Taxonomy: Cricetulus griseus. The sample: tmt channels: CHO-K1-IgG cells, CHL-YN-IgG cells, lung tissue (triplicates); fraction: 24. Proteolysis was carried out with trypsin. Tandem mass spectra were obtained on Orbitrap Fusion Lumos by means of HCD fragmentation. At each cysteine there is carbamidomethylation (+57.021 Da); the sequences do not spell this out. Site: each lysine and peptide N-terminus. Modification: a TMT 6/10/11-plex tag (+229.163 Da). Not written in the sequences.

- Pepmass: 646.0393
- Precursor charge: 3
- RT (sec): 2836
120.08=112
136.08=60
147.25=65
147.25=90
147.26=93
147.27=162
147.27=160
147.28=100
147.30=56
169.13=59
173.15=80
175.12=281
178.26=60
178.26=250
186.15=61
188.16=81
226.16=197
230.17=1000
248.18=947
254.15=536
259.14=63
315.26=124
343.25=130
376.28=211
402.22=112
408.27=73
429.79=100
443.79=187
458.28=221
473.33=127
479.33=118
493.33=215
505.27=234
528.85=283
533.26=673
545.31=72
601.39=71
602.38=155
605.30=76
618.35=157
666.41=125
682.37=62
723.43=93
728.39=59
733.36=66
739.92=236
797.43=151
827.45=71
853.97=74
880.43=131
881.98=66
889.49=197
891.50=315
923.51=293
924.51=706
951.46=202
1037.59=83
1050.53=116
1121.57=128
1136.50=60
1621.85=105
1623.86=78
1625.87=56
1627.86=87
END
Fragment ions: y1 = 175.12, y5 = 605.30, y6 = 733.36, y7 = 880.43, y8 = 951.46, y9 = 1050.53, y10 = 1121.57, y11++ = 739.92, y12++ = 797.43, b1 = 343.25, b2 = 458.28, b3++ = 408.27, b4++ = 443.79, b5++ = 493.33, b6++ = 528.85, b7++ = 602.38, b8++ = 666.41, b9++ = 723.43, y2-NH3 = 259.14, a1 = 315.26, imm F = 120.08, whole tag = 230.17
Best candidate: IDKAVAFQNSQTR (99%)
Chemical formula: C79[13C]8H144N22[15N]2O25
Precursor mass error: +0.9 ppm
Bonds covered: 10 of 12
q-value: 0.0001
Organism: Cricetulus griseus
Neutral mass: 1935.096 Da
Stretches of unproven order: S10-T12